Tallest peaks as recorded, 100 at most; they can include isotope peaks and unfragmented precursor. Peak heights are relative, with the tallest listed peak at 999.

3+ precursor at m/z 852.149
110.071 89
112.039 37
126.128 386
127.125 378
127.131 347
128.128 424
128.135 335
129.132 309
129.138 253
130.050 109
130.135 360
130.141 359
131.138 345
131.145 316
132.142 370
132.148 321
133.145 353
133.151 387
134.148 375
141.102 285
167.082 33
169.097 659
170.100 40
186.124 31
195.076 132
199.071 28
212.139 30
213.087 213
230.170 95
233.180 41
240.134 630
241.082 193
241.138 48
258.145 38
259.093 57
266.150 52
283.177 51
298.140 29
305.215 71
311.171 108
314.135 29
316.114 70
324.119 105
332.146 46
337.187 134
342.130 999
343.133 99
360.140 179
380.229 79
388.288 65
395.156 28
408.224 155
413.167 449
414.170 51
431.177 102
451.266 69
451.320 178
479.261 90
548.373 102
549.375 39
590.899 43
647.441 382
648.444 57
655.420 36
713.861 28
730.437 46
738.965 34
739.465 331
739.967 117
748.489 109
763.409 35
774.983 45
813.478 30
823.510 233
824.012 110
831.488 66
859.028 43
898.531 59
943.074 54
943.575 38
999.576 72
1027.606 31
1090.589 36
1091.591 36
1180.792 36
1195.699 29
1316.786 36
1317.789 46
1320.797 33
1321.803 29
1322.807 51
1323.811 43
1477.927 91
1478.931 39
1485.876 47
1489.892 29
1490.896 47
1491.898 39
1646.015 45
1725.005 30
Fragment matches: 342.130 b(3)-H2O, 169.097 int AP, 240.134 int APA, 413.167 b(4)-H2O, 128.128 tag reporter, 133.151 tag reporter, 126.128 tag reporter, 647.441 y(3), 127.125 tag reporter, 134.148 tag reporter, 132.142 tag reporter, 130.135 tag reporter, 130.141 tag reporter, 133.145 tag reporter, 127.131 tag reporter, 131.138 tag reporter, 128.135 tag reporter, 739.465 y(8)++, 132.148 tag reporter, 131.145 tag reporter, 129.132 tag reporter, 141.102 int AP-CO, 129.138 tag reporter, 823.510 y(10)++, 241.082 b(2)-H2O, 360.140 b(3), 451.320 y(1), 408.224 int PAAPA, 337.187 int PAAP, 739.967 y(8)++ isotope, 824.012 y(10)++ isotope, 748.489 y(4), 311.171 int APAA, 431.177 b(4), 343.133 b(3)-H2O isotope, 1477.927 y(8), 479.261 int PAAPAA, 305.215 intact tag, 831.488 int PAEK[TMTpro]T, 898.531 int PAPAEK[TMTpro], 648.444 y(3) isotope, 259.093 b(2), 943.074 y(13)++, 266.150 int PAP, 414.170 b(4)-H2O isotope, 241.138 int APA isotope, 332.146 a(3), 730.437 int PAEK[TMTpro], 1646.015 y(10), 774.983 y(9)++, 590.899 y(5)++, 859.028 y(11)++, 170.100 int AP isotope, 1478.931 y(8) isotope, 943.575 y(13)++ isotope, 1180.792 y(5), 655.420 y(6)++, 298.140 int PAE
Leading candidate: [Acetyl]-SETAPAAPAAPAPAEK[TMTpro]TPVK[TMTpro]
Confidence in the match: 99%
Modified residues: acetylation on the N-terminus, a TMTpro tag on K16 and a TMTpro tag on K20
Elemental formula: C102[13C]14H190N24[15N]4O35
Monoisotopic mass: 2553.4299 Da
Explained intensity: 84%
From protein: Histone H1.4 (H1-4, P10412)
Residues: 2-21
Observed mass: 2553.425 Da
Residues whose order the peaks leave open: S1-E2, P5-A7, P8-A9, P13-A14, P18-V19

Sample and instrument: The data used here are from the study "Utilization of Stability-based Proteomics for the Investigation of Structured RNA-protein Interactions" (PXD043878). The sample analysed here came from Homo sapiens. The sample: strain: LNCaP; material: nuclear lysate. The proteins were cleaved with trypsin. Fragmentation by HCD; spectra measured on Orbitrap Exploris 480.